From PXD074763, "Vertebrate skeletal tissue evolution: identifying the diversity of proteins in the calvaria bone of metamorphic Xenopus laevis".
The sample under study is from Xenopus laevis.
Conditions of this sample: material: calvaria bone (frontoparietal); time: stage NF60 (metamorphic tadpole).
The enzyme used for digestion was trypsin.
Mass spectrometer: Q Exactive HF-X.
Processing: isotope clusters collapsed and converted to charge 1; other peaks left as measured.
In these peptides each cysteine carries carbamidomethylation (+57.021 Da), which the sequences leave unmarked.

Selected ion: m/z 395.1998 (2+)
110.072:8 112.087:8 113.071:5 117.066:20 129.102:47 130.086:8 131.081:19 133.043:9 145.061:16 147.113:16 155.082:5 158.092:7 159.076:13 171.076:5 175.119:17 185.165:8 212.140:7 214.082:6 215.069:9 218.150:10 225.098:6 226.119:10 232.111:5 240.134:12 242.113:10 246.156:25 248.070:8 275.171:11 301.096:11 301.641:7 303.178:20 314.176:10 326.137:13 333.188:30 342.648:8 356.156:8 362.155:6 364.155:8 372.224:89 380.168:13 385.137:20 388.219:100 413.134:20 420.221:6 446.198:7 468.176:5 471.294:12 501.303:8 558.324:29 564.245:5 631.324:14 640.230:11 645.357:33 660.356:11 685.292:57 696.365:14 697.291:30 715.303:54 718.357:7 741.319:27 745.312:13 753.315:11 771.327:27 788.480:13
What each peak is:
ion	m/z
y1-H2O+	129.102
y1-NH3+	130.086
a2+	131.081
Imm-C(cam)	133.043
y1+	147.113
b2+	159.076
y2+	218.150
y3+	275.171
b3-H2O+	301.096
y4+	372.224
y5+	471.294
y6+	631.324
y7+	718.357
Rank 1: ASCVPGAK (firm, 99%)
Mods: only the fixed ones; Calculated mass: 788.3851 Da; Mass error: -0.0 ppm; Share of listed intensity explained: 24%; Backbone bonds with an ion: 7 of 7; Residues the ladder does not order: none